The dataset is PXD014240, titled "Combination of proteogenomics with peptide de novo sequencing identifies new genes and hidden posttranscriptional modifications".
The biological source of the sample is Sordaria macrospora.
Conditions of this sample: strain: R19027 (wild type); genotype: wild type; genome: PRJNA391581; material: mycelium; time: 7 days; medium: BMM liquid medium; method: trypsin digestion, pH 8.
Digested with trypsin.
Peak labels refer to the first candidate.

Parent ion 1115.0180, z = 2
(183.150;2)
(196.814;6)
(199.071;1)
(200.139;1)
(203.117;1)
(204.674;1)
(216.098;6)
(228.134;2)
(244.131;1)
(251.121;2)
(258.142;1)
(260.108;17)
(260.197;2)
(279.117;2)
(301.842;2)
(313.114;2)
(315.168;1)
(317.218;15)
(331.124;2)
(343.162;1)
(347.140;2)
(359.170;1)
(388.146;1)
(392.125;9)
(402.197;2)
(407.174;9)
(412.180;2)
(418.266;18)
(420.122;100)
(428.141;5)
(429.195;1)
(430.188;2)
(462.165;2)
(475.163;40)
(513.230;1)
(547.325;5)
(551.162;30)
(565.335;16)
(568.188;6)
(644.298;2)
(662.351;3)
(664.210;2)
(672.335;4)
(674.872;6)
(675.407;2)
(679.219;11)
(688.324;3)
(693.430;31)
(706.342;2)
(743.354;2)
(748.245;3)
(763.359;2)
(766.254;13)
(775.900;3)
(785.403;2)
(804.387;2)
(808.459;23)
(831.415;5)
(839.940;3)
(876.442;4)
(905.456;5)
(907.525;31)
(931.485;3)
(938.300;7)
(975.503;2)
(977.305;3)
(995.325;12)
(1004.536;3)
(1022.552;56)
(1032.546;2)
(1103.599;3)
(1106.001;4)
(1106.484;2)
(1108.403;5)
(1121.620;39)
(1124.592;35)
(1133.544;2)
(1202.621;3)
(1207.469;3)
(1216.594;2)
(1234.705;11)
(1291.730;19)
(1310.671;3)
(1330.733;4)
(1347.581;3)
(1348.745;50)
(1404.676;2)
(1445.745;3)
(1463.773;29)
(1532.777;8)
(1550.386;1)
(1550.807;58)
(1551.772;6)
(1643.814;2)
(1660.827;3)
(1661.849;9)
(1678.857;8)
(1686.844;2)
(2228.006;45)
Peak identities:
y2 +LK: 260.197
y3 +G: 317.218
y4 +T: 418.266
y5 +F: 565.335
y6 +K: 693.430
y7 +D: 808.459
y8 +V: 907.525
y9 +D: 1022.552
y10 +V: 1121.620
y11 +L: 1234.705
y12 +G: 1291.730
y13 +G: 1348.745
y13^2: 674.872
y14 +D: 1463.773
y15 +S: 1550.807
y15^2: 775.900
y16 +Q: 1678.857
y16^2: 839.940
y17^2 +M: 905.456
b3 +C(+39.99)EF: 420.122
b4 +M: 551.162
b5 +Q: 679.219
b6 +S: 766.254
b8 +DG: 938.300
b9 +G: 995.325
b10 +L: 1108.403
b11 +V: 1207.469
y5-H2O: 547.325
y9-H2O: 1004.536
y10-H2O: 1103.599
y13-H2O: 1330.733
y16-NH3: 1661.849
y16-NH3^2: 831.415
b6-H2O: 748.245
b9-H2O: 977.305
a3: 392.125
prec-H2O^2: 1106.001
int. QS: 216.098
int. GGL: 228.134
int. DK: 244.131
int. FM-CO: 251.121
int. MQ: 260.108
int. FM: 279.117
int. QSD-H2O: 313.114
int. QSD: 331.124
int. DGGL: 343.162
int. MQS: 347.140
int. QSDG: 388.146
int. FMQ: 407.174
int. VDVD: 429.195
int. MQSD: 462.165
Peptide call: C(+39.99)EFMQSDGGLVDVDKFTGLK (medium)